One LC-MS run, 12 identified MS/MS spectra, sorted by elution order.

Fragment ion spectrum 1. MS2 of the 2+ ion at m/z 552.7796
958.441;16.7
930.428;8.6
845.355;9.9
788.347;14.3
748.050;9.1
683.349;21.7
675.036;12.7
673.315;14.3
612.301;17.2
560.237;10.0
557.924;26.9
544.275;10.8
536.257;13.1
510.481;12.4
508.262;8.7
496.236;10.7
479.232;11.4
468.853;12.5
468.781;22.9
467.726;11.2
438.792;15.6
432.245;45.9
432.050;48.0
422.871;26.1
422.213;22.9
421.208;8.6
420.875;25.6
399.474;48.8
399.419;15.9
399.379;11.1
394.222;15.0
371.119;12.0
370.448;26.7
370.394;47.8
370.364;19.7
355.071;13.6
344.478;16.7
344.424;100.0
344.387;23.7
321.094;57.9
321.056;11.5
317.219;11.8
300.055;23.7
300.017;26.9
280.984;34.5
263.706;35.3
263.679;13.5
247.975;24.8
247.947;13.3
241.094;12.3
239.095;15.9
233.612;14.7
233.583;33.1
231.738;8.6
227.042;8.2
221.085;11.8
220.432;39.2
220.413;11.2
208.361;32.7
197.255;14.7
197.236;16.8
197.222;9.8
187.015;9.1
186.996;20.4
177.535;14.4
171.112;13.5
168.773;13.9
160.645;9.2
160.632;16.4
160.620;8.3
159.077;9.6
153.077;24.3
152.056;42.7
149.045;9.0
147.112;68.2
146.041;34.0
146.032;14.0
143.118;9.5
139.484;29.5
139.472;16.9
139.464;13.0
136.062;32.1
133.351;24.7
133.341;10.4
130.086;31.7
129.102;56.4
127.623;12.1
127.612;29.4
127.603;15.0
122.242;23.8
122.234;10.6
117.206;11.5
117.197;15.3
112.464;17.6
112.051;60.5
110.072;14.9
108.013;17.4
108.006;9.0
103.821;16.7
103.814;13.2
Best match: FATLCHDLGK [0.85]
Formula: C49H77N13O14S
Cleavages seen: 4 of 9
Stretches of unproven order: F1-C5, L8-G9
Annotated peaks: 147.11 (y1 +K), 317.22 (y3 +LG), 432.25 (y4 +D), 536.26 (b5), 673.32 (b6 +H), 788.35 (b7 +D), 958.44 (b9 +LG), 129.10 (y1-H2O), 130.09 (y1-NH3), 508.26 (a5), 544.28 (precursor-NH3++), 110.07 (immonium H)

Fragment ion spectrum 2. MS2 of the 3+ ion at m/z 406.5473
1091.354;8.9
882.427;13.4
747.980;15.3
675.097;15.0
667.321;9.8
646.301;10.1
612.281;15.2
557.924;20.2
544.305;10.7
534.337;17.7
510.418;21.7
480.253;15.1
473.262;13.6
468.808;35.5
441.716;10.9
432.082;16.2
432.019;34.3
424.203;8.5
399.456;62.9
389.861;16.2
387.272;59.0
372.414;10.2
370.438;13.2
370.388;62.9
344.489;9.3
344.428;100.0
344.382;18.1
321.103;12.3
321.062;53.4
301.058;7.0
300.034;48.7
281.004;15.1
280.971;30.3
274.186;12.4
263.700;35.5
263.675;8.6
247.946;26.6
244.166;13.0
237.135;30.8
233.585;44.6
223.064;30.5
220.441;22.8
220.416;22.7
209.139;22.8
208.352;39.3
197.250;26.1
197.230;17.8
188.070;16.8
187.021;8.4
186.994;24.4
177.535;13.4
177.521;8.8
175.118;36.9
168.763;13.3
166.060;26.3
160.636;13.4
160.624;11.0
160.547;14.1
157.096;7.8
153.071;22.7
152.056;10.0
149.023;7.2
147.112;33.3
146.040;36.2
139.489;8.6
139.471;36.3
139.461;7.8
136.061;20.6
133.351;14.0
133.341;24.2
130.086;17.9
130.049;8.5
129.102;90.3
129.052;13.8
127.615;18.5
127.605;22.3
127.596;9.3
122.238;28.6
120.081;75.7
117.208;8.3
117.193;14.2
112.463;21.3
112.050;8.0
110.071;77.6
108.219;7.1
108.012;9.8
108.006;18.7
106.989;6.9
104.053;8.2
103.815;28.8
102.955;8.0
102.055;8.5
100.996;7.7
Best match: VHVHVEEGSPK [0.90]
Formula: C53H84N16O17
Cleavages seen: 6 of 10
Stretches of unproven order: V1-H2, E6-S9
Annotated peaks: 147.11 (y1 +K), 244.17 (y2 +P), 646.30 (y6), 882.43 (y8 +HV), 441.72 (y8++), 237.14 (b2 +VH), 473.26 (b4 +VH), 129.10 (y1-H2O), 130.09 (y1-NH3), 157.10 (y3-H2O++), 209.14 (a2), 102.06 (immonium E), 110.07 (immonium H)

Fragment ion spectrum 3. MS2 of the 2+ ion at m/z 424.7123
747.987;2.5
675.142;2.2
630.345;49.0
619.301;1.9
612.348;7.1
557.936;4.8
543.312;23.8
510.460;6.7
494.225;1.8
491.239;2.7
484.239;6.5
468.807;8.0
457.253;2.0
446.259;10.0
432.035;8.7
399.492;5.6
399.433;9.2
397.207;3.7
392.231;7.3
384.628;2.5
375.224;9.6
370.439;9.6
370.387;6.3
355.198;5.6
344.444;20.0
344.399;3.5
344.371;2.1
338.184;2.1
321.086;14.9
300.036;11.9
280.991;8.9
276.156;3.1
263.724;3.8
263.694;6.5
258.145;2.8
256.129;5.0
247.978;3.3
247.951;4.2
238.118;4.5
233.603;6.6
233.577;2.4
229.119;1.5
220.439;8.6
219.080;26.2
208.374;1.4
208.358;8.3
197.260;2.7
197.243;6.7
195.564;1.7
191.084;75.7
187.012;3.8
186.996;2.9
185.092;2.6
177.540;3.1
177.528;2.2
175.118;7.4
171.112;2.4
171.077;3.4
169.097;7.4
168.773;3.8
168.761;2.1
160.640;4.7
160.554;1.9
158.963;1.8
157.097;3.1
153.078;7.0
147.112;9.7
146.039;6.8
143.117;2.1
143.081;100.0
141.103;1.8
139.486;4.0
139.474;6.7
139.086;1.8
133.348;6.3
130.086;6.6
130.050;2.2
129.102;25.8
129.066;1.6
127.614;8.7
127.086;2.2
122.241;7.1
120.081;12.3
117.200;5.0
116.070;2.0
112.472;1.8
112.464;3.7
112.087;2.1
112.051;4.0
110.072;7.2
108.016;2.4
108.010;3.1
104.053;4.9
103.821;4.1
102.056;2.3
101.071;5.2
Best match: SMSPAVEK [0.99]
Formula: C35H61N9O13S
Cleavages seen: 6 of 7
Stretches of unproven order: S1-M2
Annotated peaks: 147.11 (y1 +K), 276.16 (y2 +E), 375.22 (y3 +V), 446.26 (y4 +A), 543.31 (y5 +P), 630.35 (y6 +S), 219.08 (b2 +SM), 129.10 (y1-H2O), 130.09 (y1-NH3), 258.15 (y2-H2O), 191.08 (a2), 238.12 (SPA-H2O internal), 256.13 (SPA internal), 355.20 (SPAV internal), 397.21 (PAVE internal), 102.06 (immonium E), 104.05 (immonium M)

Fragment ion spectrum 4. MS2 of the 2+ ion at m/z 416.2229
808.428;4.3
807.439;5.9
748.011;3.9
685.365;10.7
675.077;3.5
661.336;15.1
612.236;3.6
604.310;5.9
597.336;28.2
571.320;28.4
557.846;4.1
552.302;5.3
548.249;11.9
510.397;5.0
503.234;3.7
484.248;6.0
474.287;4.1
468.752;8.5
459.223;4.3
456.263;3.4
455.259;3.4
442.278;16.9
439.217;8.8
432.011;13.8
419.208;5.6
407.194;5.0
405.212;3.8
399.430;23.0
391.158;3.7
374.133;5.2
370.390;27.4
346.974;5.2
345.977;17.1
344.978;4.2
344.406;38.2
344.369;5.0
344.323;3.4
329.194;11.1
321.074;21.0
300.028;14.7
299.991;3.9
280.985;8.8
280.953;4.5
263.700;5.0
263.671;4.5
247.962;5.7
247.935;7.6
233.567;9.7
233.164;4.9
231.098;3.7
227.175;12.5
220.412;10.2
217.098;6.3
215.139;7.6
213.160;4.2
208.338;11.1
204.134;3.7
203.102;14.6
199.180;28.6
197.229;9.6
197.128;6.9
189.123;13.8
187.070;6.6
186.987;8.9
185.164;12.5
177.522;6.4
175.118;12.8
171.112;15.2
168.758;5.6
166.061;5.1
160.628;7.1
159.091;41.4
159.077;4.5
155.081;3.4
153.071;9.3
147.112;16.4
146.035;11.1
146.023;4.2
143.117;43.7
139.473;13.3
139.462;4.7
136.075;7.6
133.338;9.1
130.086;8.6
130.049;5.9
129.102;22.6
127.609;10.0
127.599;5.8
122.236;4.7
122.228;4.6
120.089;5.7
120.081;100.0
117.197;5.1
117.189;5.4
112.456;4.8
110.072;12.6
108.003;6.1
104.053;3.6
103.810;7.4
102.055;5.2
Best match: AVLEM[Oxidation]PR [0.90]
Formula: C35H62N10O11S
Cleavages seen: 4 of 6
Stretches of unproven order: A1-V2, M5-P6
Annotated peaks: 175.12 (y1 +R), 419.21 (y3 +M[Oxidation]P), 548.25 (y4 +E), 661.34 (y5 +L), 171.11 (b2 +AV), 484.25 (y4-CH4SO), 597.34 (y5-CH4SO), 143.12 (a2), 102.06 (immonium E), 104.05 (immonium M)

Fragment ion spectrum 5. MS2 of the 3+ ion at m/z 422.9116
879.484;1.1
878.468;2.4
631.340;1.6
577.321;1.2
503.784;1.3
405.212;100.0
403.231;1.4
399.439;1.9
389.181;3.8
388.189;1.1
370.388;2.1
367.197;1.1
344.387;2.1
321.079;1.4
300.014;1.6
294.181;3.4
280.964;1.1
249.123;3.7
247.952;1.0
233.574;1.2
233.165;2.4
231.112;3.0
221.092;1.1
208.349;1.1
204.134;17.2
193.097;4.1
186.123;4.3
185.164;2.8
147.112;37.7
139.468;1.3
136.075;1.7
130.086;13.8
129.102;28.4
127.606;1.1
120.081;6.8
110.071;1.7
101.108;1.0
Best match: LFKEFAKANAK [0.99]
Formula: C60H95N15O15
Cleavages seen: 5 of 10
Stretches of unproven order: E4-K7, A8-A10
Annotated peaks: 147.11 (y1 +K), 403.23 (y4 +ANA), 878.47 (y8), 503.78 (y9++ +K), 577.32 (y10++ +F), 129.10 (y1-H2O), 130.09 (y1-NH3), 186.12 (b3-H2O++), 233.17 (a2), 405.21 (FKE internal), 101.11 (immonium K), 120.08 (immonium F)

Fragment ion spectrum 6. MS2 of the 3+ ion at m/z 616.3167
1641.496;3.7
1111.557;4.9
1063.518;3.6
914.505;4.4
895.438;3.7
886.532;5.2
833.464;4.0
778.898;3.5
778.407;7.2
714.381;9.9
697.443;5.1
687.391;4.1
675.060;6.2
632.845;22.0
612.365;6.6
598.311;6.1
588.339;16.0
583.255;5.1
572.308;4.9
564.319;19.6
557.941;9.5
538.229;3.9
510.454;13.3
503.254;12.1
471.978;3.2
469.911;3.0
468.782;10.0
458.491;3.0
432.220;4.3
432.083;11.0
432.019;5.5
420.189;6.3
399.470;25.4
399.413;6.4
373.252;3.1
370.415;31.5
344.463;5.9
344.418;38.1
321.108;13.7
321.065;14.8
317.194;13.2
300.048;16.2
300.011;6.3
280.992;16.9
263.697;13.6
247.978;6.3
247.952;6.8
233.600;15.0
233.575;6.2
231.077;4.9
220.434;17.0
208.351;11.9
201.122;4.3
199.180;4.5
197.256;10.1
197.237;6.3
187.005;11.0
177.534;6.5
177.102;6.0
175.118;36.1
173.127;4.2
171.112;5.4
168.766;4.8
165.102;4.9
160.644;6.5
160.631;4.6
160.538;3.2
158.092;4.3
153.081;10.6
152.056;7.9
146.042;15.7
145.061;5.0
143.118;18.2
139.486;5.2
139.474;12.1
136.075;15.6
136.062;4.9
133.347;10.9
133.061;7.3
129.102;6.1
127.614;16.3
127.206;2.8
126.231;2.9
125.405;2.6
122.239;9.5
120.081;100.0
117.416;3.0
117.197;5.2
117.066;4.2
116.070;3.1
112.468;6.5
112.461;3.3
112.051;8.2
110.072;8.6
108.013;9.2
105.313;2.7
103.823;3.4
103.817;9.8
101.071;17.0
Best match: SGFQYHGRVQALADAAR [0.99]
Formula: C80H123N27O24
Cleavages seen: 10 of 16
Stretches of unproven order: S1-G2, G7-R8, V9-L12
Annotated peaks: 175.12 (y1 +R), 317.19 (y3 +AA), 432.22 (y4 +D), 503.25 (y5 +A), 914.51 (y9), 564.32 (y11++ +GR), 632.85 (y12++ +H), 714.38 (y13++ +Y), 778.41 (y14++ +Q), 145.06 (b2 +SG), 420.19 (b4 +FQ), 583.26 (b5 +Y), 158.09 (y1-NH3), 117.07 (a2), 101.07 (immonium Q), 110.07 (immonium H), 120.08 (immonium F), 136.08 (immonium Y)

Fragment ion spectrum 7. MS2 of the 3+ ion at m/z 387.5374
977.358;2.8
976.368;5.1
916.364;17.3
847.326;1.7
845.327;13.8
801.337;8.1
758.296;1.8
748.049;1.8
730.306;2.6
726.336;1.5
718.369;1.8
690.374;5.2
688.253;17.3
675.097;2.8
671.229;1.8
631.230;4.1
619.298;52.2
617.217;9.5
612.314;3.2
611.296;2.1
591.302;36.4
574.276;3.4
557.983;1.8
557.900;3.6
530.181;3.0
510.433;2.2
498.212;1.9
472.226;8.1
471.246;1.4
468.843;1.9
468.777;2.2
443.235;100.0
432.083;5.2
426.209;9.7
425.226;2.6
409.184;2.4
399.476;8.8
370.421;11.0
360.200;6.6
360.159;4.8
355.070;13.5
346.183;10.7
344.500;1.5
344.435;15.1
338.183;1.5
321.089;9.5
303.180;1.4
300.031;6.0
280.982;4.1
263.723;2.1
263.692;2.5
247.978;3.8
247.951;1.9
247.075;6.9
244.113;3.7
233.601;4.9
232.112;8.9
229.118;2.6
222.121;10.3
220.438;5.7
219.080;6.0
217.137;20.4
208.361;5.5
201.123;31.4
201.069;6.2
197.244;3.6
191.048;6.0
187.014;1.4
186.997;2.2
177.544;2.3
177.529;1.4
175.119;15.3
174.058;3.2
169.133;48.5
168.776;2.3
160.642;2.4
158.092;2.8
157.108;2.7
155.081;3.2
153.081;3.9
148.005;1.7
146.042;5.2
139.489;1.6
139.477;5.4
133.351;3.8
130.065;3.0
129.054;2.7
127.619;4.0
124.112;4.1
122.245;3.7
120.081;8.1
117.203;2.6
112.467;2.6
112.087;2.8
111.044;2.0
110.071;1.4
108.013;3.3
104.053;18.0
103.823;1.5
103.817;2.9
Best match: REWFVPGNR [0.99]
Formula: C53H77N17O13
Cleavages seen: 5 of 8
Stretches of unproven order: R1-W3, G7-N8
Annotated peaks: 175.12 (y1 +R), 346.18 (y3 +GN), 443.24 (y4 +P), 222.12 (y4++), 472.23 (b3 +REW), 619.30 (b4 +F), 718.37 (b5 +V), 157.11 (y1-H2O), 158.09 (y1-NH3), 425.23 (y4-H2O), 426.21 (y4-NH3), 591.30 (a4), 690.37 (a5), 112.09 (immonium R-NH3), 120.08 (immonium F)

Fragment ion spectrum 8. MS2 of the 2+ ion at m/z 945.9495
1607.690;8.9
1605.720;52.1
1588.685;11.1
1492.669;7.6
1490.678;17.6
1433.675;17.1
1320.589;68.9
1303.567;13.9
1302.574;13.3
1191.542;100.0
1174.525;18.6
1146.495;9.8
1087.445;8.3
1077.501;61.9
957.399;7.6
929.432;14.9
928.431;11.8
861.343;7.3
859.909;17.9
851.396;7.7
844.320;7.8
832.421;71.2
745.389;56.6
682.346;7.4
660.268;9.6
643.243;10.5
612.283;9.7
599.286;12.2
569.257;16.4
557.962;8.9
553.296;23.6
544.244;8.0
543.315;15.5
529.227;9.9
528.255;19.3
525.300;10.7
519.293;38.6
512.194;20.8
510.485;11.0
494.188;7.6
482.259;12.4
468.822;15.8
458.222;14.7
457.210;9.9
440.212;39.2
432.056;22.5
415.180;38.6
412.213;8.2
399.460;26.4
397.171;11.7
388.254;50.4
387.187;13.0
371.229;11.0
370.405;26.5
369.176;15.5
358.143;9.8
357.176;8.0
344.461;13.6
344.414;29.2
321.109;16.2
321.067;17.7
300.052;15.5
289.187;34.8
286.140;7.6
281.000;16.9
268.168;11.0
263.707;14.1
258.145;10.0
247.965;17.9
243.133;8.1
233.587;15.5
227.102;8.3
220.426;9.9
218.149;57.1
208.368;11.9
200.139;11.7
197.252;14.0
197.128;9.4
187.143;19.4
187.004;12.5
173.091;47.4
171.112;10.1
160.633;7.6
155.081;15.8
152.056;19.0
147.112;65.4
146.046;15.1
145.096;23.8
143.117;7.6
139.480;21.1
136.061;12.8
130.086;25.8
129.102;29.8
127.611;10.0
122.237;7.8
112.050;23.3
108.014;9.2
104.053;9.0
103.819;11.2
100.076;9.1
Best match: ATIDGLENMNSPEMVAAK [0.99]
Formula: C78H131N21O29S2
Cleavages seen: 14 of 17
Stretches of unproven order: A1-T2, M9-N10, P12-E13
Annotated peaks: 147.11 (y1 +K), 218.15 (y2 +A), 289.19 (y3 +A), 388.25 (y4 +V), 519.29 (y5 +M), 745.39 (y7 +PE), 832.42 (y8 +S), 1077.50 (y10 +MN), 1191.54 (y11 +N), 1320.59 (y12 +E), 1433.68 (y13 +L), 1490.68 (y14 +G), 1605.72 (y15 +D), 859.91 (y16++ +I), 173.09 (b2 +AT), 458.22 (b5 +IDG), 1146.50 (b11), 129.10 (y1-H2O), 130.09 (y1-NH3), 200.14 (y2-H2O), 371.23 (y4-NH3), 929.43 (y9-NH3), 1174.53 (y11-NH3), 1302.57 (y12-H2O), 1303.57 (y12-NH3), 1588.69 (y15-NH3), 851.40 (y16-NH3++), 155.08 (b2-H2O), 268.17 (b3-H2O), 440.21 (b5-H2O), 553.30 (b6-H2O), 145.10 (a2), 143.12 (GL-CO internal), 171.11 (GL internal), 227.10 (PE internal), 243.13 (LE internal), 286.14 (IDG internal), 357.18 (LEN internal), 358.14 (PEM internal), 387.19 (TIDG internal), 415.18 (DGLE internal), 457.21 (PEMV internal), 599.29 (PEMVAA internal), 104.05 (immonium M)

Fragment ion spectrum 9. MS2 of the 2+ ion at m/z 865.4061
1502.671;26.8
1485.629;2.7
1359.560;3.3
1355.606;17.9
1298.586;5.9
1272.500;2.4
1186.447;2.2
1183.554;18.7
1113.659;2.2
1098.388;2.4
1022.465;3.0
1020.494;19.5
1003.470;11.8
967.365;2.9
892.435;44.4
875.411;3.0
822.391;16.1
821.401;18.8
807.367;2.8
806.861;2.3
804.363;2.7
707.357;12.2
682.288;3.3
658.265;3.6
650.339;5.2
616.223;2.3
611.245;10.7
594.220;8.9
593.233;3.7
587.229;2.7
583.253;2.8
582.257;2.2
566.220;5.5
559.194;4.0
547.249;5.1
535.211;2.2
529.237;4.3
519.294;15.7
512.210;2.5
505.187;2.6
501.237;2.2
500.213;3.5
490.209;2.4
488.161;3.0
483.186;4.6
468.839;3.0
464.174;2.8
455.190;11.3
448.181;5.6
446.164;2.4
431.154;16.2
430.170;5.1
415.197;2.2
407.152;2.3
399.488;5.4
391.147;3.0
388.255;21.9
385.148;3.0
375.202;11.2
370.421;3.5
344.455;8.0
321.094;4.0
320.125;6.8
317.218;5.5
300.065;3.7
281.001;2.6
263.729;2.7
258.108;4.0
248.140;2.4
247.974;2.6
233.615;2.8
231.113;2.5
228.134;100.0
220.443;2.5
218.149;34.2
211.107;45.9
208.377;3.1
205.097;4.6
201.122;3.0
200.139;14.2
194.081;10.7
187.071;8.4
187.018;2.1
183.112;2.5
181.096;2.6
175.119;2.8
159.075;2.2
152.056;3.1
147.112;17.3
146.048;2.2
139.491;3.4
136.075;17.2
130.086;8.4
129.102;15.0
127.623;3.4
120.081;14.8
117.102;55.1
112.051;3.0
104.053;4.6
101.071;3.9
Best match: VQFGDYQANGMMAVAK [0.99]
Formula: C75H116N20O23S2
Cleavages seen: 14 of 15
Stretches of unproven order: V1-Q2
Annotated peaks: 147.11 (y1 +K), 218.15 (y2 +A), 317.22 (y3 +V), 388.26 (y4 +A), 519.29 (y5 +M), 650.34 (y6 +M), 707.36 (y7 +G), 821.40 (y8 +N), 892.44 (y9 +A), 1020.49 (y10 +Q), 1183.55 (y11 +Y), 1298.59 (y12 +D), 1355.61 (y13 +G), 1502.67 (y14 +F), 228.13 (b2 +VQ), 375.20 (b3 +F), 547.25 (b5 +GD), 129.10 (y1-H2O), 130.09 (y1-NH3), 201.12 (y2-NH3), 875.41 (y9-NH3), 1003.47 (y10-NH3), 806.86 (y15-H2O++), 211.11 (b2-NH3), 415.20 (b4-NH3), 529.24 (b5-H2O), 200.14 (a2), 205.10 (FG internal), 320.13 (FGD internal), 391.15 (GMMA internal), 407.15 (DYQ internal), 448.18 (QFGD internal), 464.17 (GDYQ internal), 483.19 (FGDY internal), 101.07 (immonium Q), 104.05 (immonium M), 120.08 (immonium F), 136.08 (immonium Y), 807.37 (y15-H2O++ M+1)

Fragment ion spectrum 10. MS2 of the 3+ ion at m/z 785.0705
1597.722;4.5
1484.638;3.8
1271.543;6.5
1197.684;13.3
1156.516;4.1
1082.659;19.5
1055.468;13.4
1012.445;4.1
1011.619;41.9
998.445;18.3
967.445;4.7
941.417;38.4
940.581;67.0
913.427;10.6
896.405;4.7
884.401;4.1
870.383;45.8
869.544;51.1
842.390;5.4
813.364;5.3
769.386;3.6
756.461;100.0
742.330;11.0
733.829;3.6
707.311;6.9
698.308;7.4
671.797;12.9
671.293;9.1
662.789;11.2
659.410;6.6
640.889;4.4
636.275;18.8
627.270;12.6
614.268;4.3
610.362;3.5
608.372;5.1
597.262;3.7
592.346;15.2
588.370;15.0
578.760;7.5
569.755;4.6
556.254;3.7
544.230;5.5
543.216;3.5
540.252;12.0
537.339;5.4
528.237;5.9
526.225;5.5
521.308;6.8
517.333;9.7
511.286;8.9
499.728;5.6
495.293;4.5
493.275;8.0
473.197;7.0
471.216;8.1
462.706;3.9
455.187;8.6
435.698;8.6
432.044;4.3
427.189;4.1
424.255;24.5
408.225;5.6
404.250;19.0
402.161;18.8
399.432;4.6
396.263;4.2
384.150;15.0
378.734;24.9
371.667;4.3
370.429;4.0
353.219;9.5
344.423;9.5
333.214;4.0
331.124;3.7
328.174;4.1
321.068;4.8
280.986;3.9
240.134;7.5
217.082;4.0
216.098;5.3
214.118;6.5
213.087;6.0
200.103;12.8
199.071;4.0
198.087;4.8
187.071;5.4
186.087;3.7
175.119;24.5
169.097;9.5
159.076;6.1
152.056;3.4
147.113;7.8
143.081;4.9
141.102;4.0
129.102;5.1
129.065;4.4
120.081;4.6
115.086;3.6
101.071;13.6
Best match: GGGRPDMAQAGGTDAAALPAALASVK [0.99]
Formula: C98H165N31O34S
Cleavages seen: 20 of 25
Stretches of unproven order: G1-R4, P5-D6, S24-V25
Annotated peaks: 147.11 (y1 +K), 333.21 (y3 +SV), 404.25 (y4 +A), 517.33 (y5 +L), 588.37 (y6 +A), 659.41 (y7 +A), 756.46 (y8 +P), 378.73 (y8++), 869.54 (y9 +L), 940.58 (y10 +A), 1011.62 (y11 +A), 1082.66 (y12 +A), 1197.68 (y13 +D), 328.17 (b4), 540.25 (b6 +PD), 671.29 (b7 +M), 742.33 (b8 +A), 371.67 (b8++), 870.38 (b9 +Q), 435.70 (b9++), 941.42 (b10 +A), 471.22 (b10++), 998.45 (b11 +G), 499.73 (b11++), 1055.47 (b12 +G), 528.24 (b12++), 1156.52 (b13 +T), 578.76 (b13++), 1271.54 (b14 +D), 636.28 (b14++), 671.80 (b15++ +A), 707.31 (b16++ +A), 129.10 (y1-H2O), 427.19 (b9-NH3++), 462.71 (b10-NH3++), 569.76 (b13-H2O++), 627.27 (b14-H2O++), 662.79 (b15-H2O++), 698.31 (b16-H2O++), 733.83 (b17-H2O++), 842.39 (a9), 913.43 (a10), 115.09 (AA-CO internal), 129.07 (AG internal), 141.10 (PA-CO internal), 143.08 (AA internal), 159.08 (GT internal), 169.10 (PA internal), 186.09 (AGG internal), 187.07 (DA internal), 198.09 (GGT-H2O internal), 199.07 (TD-H2O internal), 200.10 (AQ internal), 213.09 (PD internal), 214.12 (AAA internal), 216.10 (GGT internal), 217.08 (TD internal), 240.13 (PAA internal), 331.12 (GGTD internal), 353.22 (AALP internal), 424.26 (PAALA internal), 511.29 (PAALAS internal), 101.07 (immonium Q)

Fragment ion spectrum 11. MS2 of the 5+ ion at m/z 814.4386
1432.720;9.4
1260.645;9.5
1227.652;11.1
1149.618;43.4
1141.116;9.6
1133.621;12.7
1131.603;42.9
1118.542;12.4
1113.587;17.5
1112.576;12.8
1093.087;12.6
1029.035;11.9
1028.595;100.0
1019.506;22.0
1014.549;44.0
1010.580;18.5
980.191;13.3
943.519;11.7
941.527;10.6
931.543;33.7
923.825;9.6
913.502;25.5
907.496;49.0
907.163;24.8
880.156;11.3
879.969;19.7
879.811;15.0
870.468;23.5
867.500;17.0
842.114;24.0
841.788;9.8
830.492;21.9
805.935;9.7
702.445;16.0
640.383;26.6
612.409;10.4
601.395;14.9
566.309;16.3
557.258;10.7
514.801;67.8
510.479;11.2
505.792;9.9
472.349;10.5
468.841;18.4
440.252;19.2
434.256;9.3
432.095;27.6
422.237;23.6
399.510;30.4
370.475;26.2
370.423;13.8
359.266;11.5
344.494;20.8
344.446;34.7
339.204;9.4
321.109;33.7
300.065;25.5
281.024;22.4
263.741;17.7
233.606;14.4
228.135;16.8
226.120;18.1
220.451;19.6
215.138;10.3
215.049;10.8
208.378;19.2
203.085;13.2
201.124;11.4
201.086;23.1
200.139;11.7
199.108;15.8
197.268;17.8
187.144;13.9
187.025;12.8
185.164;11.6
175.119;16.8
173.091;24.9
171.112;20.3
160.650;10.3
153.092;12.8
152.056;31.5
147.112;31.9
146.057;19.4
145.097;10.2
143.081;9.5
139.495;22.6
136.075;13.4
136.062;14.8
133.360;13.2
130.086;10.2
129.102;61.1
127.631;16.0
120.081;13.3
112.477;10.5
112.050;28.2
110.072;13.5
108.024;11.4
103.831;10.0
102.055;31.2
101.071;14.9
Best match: AAVKGNVINLSLGFSHPVDHQLPAGITAECPTQTEIVLK [0.90]
Formula: C181H295N49O55S
Cleavages seen: 18 of 38
Stretches of unproven order: V3-V7, I8-N9, L10-H20, P23-G25, T27-A28, V37-L38
Annotated peaks: 147.11 (y1 +K), 359.27 (y3 +VL), 472.35 (y4 +I), 601.40 (y5 +E), 702.45 (y6 +T), 830.49 (y7 +Q), 931.54 (y8 +T), 1028.60 (y9 +P), 514.80 (y9++), 1131.60 (y10 +C), 566.31 (y10++), 1260.65 (y11 +E), 1432.72 (y13 +TA), 143.08 (b2 +AA), 640.38 (b7), 867.50 (b9 +IN), 434.26 (b9++), 1029.04 (b20++), 1093.09 (b21++ +Q), 1149.62 (b22++ +L), 841.79 (b25+++ +PAG), 129.10 (y1-H2O), 130.09 (y1-NH3), 1010.58 (y9-H2O), 505.79 (y9-H2O++), 1113.59 (y10-H2O), 1141.12 (b22-NH3++), 226.12 (PAG internal), 339.20 (QLP internal), 440.25 (PAGIT internal), 557.26 (PTQTE internal), 101.07 (immonium Q), 102.06 (immonium E), 110.07 (immonium H), 120.08 (immonium F)

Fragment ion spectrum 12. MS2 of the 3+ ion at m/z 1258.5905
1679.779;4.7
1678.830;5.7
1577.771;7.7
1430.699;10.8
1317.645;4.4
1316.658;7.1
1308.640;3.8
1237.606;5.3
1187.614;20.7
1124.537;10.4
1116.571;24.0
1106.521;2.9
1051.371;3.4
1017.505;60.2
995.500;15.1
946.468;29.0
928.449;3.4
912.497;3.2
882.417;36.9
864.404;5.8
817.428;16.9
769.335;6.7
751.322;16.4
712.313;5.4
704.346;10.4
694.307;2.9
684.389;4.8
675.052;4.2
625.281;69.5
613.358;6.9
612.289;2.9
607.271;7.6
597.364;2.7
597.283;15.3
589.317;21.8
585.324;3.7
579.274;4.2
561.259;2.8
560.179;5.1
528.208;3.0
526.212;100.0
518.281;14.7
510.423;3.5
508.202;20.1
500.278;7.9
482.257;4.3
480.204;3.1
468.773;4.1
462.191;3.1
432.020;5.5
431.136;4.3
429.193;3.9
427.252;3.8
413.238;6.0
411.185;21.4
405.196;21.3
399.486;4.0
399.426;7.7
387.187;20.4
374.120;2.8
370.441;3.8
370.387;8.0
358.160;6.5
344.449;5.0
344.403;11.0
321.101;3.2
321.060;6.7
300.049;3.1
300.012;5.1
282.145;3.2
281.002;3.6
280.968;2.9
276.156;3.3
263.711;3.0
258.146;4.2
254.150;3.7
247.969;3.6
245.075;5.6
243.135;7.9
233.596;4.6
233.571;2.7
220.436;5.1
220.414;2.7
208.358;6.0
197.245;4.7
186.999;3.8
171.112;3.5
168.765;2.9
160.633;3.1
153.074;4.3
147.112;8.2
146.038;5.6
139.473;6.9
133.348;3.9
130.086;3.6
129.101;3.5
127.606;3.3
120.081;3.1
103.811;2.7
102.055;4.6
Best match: [Gln->pyro-Glu]-QGLEDVSGLLELAVEADDEETFNEAVAELDALEEK [0.99]
Formula: C162H253N37O66
Cleavages seen: 24 of 34
Stretches of unproven order: Q1-L3, L12-E20
Annotated peaks: 147.11 (y1 +K), 276.16 (y2 +E), 405.20 (y3 +E), 518.28 (y4 +L), 589.32 (y5 +A), 704.35 (y6 +D), 817.43 (y7 +L), 946.47 (y8 +E), 1017.51 (y9 +A), 1116.57 (y10 +V), 1187.61 (y11 +A), 1316.66 (y12 +E), 1430.70 (y13 +N), 1577.77 (y14 +F), 1678.83 (y15 +T), 282.15 (b3 +[Gln->pyro-Glu]-QGL), 411.19 (b4 +E), 526.21 (b5 +D), 625.28 (b6 +V), 712.31 (b7 +S), 769.34 (b8 +G), 882.42 (b9 +L), 995.50 (b10 +L), 1124.54 (b11 +E), 129.10 (y1-H2O), 130.09 (y1-NH3), 258.15 (y2-H2O), 387.19 (y3-H2O), 928.45 (y8-H2O), 508.20 (b5-H2O), 607.27 (b6-H2O), 694.31 (b7-H2O), 751.32 (b8-H2O), 864.40 (b9-H2O), 1106.52 (b11-H2O), 254.15 (a3), 597.28 (a6), 171.11 (GL internal), 243.14 (LE internal), 245.08 (ED internal), 358.16 (LED internal), 374.12 (DEE internal), 413.24 (GLLE internal), 427.25 (LELA internal), 102.06 (immonium E), 120.08 (immonium F)

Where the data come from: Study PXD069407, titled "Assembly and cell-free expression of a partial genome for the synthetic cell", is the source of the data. The sample: material: cell-free expression reaction (PURE system); time: 16 h at 37 °C; extract: tryptic digest. The digest was prepared with trypsin. Instrument: Q Exactive.